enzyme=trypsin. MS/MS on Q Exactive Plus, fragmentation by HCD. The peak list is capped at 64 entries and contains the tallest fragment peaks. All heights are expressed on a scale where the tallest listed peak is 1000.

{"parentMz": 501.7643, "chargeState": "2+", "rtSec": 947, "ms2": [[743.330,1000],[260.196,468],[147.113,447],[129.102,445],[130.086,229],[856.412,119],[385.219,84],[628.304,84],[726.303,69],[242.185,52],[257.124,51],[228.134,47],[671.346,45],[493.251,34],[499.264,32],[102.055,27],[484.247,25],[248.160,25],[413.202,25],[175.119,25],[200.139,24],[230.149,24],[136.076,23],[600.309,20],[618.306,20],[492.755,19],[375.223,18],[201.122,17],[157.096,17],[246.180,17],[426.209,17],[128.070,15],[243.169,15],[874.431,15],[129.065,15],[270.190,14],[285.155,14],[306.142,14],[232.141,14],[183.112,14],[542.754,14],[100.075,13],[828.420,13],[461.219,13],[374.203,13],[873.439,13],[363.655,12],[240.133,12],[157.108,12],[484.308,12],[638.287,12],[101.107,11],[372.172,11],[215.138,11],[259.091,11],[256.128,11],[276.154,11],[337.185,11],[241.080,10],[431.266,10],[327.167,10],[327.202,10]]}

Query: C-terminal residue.
Lysine, symbol K.

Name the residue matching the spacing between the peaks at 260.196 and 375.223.
A gap of 115.027 fits aspartate (D), residue mass 115.027.

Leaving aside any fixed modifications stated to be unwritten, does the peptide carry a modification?
No reportable modification.

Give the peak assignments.
m/z 101.107: immonium K
m/z 102.055: immonium E
m/z 129.102: y1-H2O
m/z 130.086: y1-NH3
m/z 147.113: y1
m/z 242.185: y2-H2O
m/z 243.169: y2-NH3
m/z 260.196: y2
m/z 270.190: b2
m/z 306.142: b5-NH3++
m/z 363.655: b6-NH3++
m/z 372.172: b6++
m/z 375.223: y3
m/z 385.219: b3
m/z 492.755: precursor-H2O++
m/z 493.251: precursor-NH3++
m/z 499.264: b4
m/z 600.309: a5
m/z 618.306: y5
m/z 628.304: b5
m/z 726.303: b6-NH3
m/z 743.330: b6
m/z 828.420: a7
m/z 856.412: b7

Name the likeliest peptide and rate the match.
RLDNEDIK
Match probability: 99%
Next best: none found

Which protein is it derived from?
threonine synthase (AXG93_4031s1270, A0A176WG16), residues 94 to 101; the same sequence is also encoded elsewhere (other genes: 1).

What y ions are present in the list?
y1, y2, y3 and y5.